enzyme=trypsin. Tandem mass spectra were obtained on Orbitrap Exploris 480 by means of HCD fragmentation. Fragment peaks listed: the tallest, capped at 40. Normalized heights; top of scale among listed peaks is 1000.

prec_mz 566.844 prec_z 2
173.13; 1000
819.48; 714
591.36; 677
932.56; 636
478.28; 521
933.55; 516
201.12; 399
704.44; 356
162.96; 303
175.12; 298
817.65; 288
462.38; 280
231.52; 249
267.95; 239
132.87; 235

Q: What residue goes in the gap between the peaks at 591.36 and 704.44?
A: They sit 113.08 apart, and that matches leucine or isoleucine (L/I) (residue mass 113.08).

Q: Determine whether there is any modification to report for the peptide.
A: No, there is none to report.

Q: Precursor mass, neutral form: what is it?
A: By the relation M = (m/z − 1.00728) × 2, M is 1131.673 Da.

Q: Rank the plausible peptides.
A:
  SLLDIIVFGR [very strong]

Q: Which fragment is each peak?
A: y1+ (175.12), y4+ (478.28), y5+ (591.36), y6+ (704.44), y7+ (819.48), y8+ (932.56), b2+ (201.12), a2+ (173.13)

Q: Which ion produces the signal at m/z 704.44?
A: The peak at m/z 704.44 is assigned to y6+, which represents the last 6 residues (IIVFGR), charge 1+.

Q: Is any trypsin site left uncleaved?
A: It has none.